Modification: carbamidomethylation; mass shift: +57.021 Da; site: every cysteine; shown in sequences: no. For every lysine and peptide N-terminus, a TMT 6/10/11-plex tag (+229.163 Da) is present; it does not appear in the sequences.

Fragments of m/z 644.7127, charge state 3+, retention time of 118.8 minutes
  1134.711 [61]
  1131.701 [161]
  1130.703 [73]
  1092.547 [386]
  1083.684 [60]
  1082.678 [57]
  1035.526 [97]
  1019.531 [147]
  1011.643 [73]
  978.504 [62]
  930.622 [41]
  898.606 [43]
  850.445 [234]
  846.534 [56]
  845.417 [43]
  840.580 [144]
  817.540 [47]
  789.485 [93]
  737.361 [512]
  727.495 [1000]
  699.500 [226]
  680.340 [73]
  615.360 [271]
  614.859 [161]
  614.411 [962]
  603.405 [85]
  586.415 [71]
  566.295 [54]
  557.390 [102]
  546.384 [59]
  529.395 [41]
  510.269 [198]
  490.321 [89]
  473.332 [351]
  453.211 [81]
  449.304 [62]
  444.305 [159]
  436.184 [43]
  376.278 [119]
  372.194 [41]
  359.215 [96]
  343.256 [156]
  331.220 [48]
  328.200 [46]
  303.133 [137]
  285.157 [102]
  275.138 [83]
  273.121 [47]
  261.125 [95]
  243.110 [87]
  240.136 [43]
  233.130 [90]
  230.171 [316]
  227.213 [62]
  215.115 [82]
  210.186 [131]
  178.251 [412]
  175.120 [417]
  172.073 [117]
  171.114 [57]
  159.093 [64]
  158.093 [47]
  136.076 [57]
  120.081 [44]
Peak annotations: [(175.120, "y1+ +R"), (453.211, "y3+ +YD"), (566.295, "y4+ +L"), (680.340, "y5+ +N"), (737.361, "y6+ +G"), (850.445, "y7+ +L"), (978.504, "y9+ +GA"), (1035.526, "y10+ +G"), (1092.547, "y11+ +G"), (343.256, "b1+ +L"), (444.305, "b2+ +T"), (557.390, "b3+ +L"), (614.411, "b4+ +G"), (727.495, "b5+ +L"), (840.580, "b6+ +I"), (1011.643, "b9+ +GGG"), (1082.678, "b10+ +A"), (158.093, "y1-NH3+"), (273.121, "y2-NH3+"), (436.184, "y3-NH3+"), (275.138, "y4-NH3++"), (529.395, "a3+"), (586.415, "a4+"), (699.500, "a5+"), (171.114, "int LG"), (172.073, "int GN"), (243.110, "int GGGA"), (285.157, "int LGN"), (136.076, "imm Y"), (230.171, "tag ion"), (1083.684, "b10+ isotope")]
ID: LTLGLIGGGALGNLYDR (confidence 0.99)
PTMs: only the fixed ones
Elemental formula: C84[13C]4H147N22[15N]O25
Calculated mass: 1931.1043 Da
Precursor error: +6.2 ppm
Share of listed intensity explained: 63%
Protein match: Lipoprotein signal peptidase (lspA, B8FT17)

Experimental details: Sample from Desulfitobacterium hafniense DCB-2. Cell pellets sonicated, SDS-solubilised, FASP digestion with Lys-C/trypsin, TMT10plex labelling, pooled, OFF-Gel fractionation into 12 fractions; nano RP C18 LC on Orbitrap Fusion Lumos, top-speed DDA with HCD. Sample details: strain: DCB-2; material: cells; extract: OFF-Gel peptide fraction; fraction: 07. Protein digestion was performed with trypsin. Mass spectrometer Orbitrap Fusion Lumos, fragmentation HCD.